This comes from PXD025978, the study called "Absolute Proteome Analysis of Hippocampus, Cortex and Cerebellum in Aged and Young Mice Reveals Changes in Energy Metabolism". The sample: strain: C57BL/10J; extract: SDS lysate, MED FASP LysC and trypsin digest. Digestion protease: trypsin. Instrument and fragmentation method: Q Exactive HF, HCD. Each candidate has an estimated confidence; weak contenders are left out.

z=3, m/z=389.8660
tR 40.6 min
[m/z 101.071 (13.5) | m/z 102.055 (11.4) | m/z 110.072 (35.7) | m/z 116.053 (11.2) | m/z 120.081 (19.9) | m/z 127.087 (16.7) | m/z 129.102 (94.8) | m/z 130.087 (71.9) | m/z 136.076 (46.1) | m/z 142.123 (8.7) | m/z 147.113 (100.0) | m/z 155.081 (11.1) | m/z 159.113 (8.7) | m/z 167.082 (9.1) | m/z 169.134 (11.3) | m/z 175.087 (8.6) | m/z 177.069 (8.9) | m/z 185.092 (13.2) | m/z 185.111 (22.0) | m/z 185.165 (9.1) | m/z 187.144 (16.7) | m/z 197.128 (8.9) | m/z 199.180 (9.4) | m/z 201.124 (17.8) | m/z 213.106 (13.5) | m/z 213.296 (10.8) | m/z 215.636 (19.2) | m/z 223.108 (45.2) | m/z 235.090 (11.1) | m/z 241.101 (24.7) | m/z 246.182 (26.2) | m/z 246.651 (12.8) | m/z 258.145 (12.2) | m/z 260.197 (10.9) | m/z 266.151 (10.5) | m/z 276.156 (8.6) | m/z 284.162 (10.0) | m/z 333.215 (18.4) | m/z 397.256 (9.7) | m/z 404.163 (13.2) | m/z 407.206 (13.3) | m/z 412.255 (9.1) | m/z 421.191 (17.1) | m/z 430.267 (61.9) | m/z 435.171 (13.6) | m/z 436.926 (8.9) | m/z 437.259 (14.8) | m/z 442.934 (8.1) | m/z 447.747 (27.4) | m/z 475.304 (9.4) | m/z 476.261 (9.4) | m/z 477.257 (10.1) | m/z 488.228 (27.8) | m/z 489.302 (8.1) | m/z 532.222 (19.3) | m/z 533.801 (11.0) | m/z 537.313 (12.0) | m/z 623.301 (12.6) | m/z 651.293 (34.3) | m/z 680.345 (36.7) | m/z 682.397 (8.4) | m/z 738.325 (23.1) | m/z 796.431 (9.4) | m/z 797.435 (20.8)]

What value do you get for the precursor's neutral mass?
1166.576 Da, where the mass equals 3 times (m/z − 1.00728).

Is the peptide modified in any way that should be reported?
No.

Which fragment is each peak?
129.102 is y1-H2O; 130.087 is y1-NH3; 136.076 is imm Y; 147.113 is y1; 215.636 is y4²⁺; 223.108 is a2; 246.182 is y2; 266.151 is PSV-H2O internal; 284.162 is PSV internal; 333.215 is y3; 407.206 is b3; 412.255 is y4-H2O; 430.267 is y4; 488.228 is RLCD internal; 623.301 is b5; 738.325 is b6

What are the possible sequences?
SYRLCDPSVK - almost certain

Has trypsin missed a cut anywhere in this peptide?
Yes, 1: after R3.

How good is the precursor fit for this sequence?
m/z (calc) = 389.8657; error = +0.7 ppm.